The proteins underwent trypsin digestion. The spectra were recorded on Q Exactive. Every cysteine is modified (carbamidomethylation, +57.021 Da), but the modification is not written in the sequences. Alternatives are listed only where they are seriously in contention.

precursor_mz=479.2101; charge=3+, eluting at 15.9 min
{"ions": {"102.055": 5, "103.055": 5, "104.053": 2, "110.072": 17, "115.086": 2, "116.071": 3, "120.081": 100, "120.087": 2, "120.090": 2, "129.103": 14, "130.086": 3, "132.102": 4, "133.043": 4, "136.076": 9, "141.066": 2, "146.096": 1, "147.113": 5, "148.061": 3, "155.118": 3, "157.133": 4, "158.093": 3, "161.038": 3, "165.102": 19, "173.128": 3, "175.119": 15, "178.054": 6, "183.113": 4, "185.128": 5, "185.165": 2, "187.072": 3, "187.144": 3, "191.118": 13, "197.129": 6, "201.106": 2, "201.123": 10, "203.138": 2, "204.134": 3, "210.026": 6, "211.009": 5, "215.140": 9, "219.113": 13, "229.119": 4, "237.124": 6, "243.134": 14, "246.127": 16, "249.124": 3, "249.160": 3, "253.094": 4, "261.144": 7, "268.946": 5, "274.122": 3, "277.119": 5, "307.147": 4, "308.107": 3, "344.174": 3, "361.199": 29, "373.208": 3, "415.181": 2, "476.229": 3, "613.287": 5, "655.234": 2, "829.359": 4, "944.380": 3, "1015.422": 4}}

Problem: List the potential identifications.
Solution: FCIADSEHDWR
Confidence in the match: very high, 99%

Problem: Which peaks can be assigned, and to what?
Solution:
| m/z | ion |
|---|---|
| 175.119 | y1 |
| 361.199 | y2 |
| 476.229 | y3 |
| 613.287 | y4 |
| 307.147 | y4^2+ |
| 829.359 | y6 |
| 415.181 | y6^2+ |
| 944.380 | y7 |
| 1015.422 | y8 |
| 308.107 | b2 |
| 158.093 | y1-17 |
| 344.174 | y2-17 |
| 157.133 | internal-IA-28 |
| 185.128 | internal-IA |
| 187.072 | internal-AD |
| 246.127 | internal-CI-28 |
| 253.094 | internal-HD |
| 274.122 | internal-CI |
| 102.055 | imm E |
| 110.072 | imm H |
| 120.081 | imm F |
| 133.043 | imm C(cam) |

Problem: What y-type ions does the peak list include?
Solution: y1, y2, y3, y4, y6, y7 and y8.